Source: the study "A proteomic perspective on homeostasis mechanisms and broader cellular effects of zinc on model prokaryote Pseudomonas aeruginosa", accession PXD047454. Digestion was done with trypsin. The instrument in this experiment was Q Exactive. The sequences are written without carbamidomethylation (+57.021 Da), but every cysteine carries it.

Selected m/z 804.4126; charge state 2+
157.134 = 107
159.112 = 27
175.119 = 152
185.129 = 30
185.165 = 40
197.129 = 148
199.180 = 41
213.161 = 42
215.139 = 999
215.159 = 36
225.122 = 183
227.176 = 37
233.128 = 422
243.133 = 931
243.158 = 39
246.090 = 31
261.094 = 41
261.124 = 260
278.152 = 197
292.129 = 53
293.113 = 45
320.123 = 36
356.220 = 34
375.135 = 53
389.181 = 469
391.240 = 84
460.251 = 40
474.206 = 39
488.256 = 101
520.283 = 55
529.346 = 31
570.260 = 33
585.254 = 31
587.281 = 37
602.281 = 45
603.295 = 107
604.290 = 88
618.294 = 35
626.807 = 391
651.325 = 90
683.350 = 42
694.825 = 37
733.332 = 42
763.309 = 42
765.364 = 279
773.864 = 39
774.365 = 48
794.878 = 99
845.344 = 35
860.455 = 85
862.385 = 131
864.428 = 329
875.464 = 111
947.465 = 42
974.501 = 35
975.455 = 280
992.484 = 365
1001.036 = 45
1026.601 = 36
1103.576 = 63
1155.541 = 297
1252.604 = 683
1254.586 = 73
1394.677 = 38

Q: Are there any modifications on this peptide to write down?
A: No, none to report.

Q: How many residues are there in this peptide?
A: Residues: 13.

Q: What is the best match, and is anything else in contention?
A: {"ELLPYQVNMEIMK": "99%"}

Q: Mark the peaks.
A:
ion	m/z
a2	215.139
b2	243.133
y10	1252.604
internal PYQ	389.181
y10++	626.807
y8	992.484
y7	864.428
y9	1155.541
y8-NH3	975.455
y6	765.364
y2-NH3	261.124
y2	278.152
b2-H2O	225.122
y5	651.325
y3	391.240
y4	520.283
internal YQ	292.129
internal NME	375.135
internal PYQVNM	733.332
y11++	683.350
internal LL-CO	199.180
internal LL	227.176
y10-NH3++	618.294
b3	356.220
internal NM	246.090

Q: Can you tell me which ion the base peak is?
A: The peak at m/z 215.139 is a2: the first 2 residues (EL), charge 1+, minus CO.

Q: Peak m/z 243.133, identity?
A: m/z 243.133 is b2: the first 2 residues (EL), charge 1+.

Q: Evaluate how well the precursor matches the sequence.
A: Taking 804.4122 as the calculated m/z, the error equals +0.5 ppm.